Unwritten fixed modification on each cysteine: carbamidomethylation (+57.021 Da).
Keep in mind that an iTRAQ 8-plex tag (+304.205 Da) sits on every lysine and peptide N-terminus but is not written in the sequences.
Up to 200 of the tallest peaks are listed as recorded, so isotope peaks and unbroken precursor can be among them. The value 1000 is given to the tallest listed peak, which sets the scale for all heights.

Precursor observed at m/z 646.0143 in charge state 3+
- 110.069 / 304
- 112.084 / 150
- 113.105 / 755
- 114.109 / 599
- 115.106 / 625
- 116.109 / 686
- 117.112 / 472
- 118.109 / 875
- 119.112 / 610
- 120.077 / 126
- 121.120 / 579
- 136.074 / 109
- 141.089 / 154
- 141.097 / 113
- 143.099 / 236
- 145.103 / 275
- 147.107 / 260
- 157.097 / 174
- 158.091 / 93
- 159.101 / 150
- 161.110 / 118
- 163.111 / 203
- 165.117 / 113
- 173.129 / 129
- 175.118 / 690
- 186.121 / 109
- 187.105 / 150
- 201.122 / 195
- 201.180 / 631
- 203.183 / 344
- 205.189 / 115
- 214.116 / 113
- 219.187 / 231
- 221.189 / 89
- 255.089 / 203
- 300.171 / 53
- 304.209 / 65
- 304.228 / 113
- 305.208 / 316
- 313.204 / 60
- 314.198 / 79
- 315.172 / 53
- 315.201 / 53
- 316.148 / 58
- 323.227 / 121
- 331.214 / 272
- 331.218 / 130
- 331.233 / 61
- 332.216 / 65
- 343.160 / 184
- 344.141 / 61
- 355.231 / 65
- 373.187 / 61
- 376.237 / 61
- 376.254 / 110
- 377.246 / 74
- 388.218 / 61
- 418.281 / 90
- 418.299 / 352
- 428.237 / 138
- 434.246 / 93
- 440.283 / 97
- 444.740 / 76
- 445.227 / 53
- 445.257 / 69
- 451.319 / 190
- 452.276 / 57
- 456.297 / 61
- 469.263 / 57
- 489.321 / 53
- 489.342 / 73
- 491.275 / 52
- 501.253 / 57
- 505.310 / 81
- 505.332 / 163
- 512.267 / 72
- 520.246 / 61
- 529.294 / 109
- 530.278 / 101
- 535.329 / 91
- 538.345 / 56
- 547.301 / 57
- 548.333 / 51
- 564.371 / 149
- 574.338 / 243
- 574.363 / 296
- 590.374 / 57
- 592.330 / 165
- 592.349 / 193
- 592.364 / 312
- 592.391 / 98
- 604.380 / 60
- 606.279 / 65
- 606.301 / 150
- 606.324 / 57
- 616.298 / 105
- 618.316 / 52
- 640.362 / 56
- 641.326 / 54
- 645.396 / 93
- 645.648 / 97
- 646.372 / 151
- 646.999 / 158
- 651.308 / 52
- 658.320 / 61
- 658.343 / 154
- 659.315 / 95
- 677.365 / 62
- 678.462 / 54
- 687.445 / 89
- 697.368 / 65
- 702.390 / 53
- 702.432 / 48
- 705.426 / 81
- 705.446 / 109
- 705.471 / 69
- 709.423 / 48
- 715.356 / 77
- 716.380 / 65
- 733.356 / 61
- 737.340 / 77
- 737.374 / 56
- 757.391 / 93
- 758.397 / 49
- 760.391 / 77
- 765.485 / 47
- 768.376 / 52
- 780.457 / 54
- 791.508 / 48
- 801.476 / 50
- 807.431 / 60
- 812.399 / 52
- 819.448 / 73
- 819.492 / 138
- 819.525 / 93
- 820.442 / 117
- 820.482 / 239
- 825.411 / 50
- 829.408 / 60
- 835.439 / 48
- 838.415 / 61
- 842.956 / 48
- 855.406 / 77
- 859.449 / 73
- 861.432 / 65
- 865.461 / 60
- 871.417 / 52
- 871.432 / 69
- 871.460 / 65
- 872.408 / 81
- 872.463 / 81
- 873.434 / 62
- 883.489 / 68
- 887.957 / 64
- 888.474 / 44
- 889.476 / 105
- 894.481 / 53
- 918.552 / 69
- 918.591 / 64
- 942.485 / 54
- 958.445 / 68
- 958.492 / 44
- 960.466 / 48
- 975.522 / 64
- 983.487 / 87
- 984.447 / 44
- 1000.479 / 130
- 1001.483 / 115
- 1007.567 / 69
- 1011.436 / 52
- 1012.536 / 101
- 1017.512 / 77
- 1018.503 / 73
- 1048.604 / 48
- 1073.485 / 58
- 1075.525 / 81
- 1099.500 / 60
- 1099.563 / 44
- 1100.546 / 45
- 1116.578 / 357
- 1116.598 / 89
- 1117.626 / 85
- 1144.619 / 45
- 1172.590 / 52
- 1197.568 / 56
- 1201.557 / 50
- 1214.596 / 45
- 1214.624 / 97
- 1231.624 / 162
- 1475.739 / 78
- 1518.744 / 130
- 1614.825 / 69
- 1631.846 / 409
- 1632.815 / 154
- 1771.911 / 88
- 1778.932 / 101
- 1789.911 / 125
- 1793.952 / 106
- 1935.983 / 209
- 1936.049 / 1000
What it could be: {"LSSIN[Deamidated]VENVETNRR": "50%", "LSSINVENVETNRR picked at isotope +1": "45%"}
Measured neutral mass: 1935.021 Da
Peak identities (best match): tag reporter 113.105, tag reporter 114.109, tag reporter 115.106, tag reporter 116.109, tag reporter 117.112, tag reporter 118.109, tag reporter 119.112, tag reporter 121.120, y1-NH3 158.091, y1 175.118, y2-NH3 314.198, y2 331.218, b1 418.299, y3-NH3 428.237, y7++ 444.740, y3 445.257, b2 505.332, y4-NH3 529.294, a3 564.371, b3-H2O 574.363, b3 592.364, y10++ 616.298, y5-NH3 658.320, b4-H2O 687.445, b4 705.446, y12++ 716.380, y6-NH3 757.391, y6-NH3 13C 758.397, b5 820.482, y7-NH3 871.432, b13-H2O++ 872.463, y7 888.474, y8-NH3 1000.479, y8-NH3 13C 1001.483, y8 1017.512, b7 1048.604, y9-NH3 1099.563, y9 1116.578, b8-H2O 1144.619, y10-NH3 1214.596, y10 1231.624, y13 1518.744, p 1936.049

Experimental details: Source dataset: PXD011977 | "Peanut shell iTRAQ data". The specimen is from Arachis hypogaea. Sample details: run type: fraction series; material: shell; extract: high-pH reversed-phase peptide fraction; itraq channels: mixed treatment conditions. Protein cleavage by trypsin. The peptides were measured on TripleTOF 5600.